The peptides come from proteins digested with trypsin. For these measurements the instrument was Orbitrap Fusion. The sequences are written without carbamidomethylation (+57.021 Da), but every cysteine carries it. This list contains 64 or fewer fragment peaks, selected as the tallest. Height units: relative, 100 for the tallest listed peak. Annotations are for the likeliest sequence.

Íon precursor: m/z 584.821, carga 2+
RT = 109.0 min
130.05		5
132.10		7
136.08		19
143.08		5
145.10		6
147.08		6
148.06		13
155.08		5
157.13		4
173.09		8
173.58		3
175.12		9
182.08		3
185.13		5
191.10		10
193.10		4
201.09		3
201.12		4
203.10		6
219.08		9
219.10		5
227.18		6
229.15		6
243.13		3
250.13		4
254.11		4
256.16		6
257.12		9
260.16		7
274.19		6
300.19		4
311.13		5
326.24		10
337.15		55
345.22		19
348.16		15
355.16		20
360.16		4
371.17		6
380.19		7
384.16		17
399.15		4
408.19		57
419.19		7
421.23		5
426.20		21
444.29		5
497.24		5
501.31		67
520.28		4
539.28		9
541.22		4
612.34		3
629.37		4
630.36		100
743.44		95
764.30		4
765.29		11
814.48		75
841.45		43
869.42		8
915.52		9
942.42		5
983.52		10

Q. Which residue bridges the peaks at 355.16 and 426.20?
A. The gap amounts to 71.04; the matching residue is alanine (A) at residue mass 71.04.

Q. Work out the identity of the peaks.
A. 175.12 is y1 +R; 274.19 is y2 +V; 345.22 is y3 +A; 444.29 is y4 +V; 501.31 is y5 +G; 630.36 is y6 +E; 743.44 is y7 +L; 814.48 is y8 +A; 915.52 is y9 +T; 254.11 is b3 +[Gln->pyro-Glu]-QAA; 355.16 is b4 +T; 426.20 is b5 +A; 539.28 is b6 +L; 612.34 is y6-H2O; 337.15 is b4-H2O; 408.19 is b5-H2O; 155.08 is a2; 143.08 is internal AA; 145.10 is internal AT-CO; 157.13 is internal AL-CO; 173.09 is internal AT; 185.13 is internal AL; 243.13 is internal LE

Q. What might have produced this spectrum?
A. [Gln->pyro-Glu]-QAATALEGVAVR (prob. 0.99)